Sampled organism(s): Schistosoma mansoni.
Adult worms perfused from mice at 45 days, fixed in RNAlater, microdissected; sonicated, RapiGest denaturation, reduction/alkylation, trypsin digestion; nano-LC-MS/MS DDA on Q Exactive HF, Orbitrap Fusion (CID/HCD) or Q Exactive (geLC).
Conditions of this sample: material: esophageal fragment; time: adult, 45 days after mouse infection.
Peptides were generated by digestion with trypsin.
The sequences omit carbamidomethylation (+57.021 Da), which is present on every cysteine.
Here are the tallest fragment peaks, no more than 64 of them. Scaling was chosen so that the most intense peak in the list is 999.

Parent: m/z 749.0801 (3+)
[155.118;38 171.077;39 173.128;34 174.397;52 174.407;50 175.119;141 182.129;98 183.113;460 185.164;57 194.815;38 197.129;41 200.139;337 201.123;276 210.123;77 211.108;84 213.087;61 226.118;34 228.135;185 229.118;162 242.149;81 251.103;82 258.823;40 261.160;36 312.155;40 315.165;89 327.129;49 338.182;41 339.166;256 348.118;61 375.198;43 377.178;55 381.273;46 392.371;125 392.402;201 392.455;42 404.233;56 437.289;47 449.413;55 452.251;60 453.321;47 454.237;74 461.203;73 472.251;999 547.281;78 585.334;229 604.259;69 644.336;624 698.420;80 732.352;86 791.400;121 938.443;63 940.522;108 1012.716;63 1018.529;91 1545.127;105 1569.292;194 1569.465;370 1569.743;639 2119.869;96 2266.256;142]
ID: QVQLSPDYLDKLFILPGGNK
Probability: 0.90
Modifications: none; Formula: C104H165N25O30; Calculated mass: 2244.2154 Da; Mass error: +1.4 ppm; Share of listed intensity explained: 39%; Cleavages seen: 6 of 19; Organism: Schistosoma mansoni; Order taken from the database: Q1-V2, Q3-K11, L12-F13, G17-K20
Explained peaks: 200.139: a2, 210.123: b2-H2O, 211.108: b2-NH3, 228.135: b2, 338.182: b3-H2O, 339.166: b3-NH3, 375.198: y4, 452.251: b4-NH3, 472.251: y5, 585.334: y6, 604.259: int. PDYLD, 644.336: b11²⁺, 698.420: y7, 732.352: int. PDYLDK
Probable second peptide in the scan: DLYSNIVLSGGSTM[Oxidation]FPGISDR (3+), giving 175.119: y1, 229.118: b2, 377.178: y3, 547.281: y5, 791.400: y7, 938.443: y8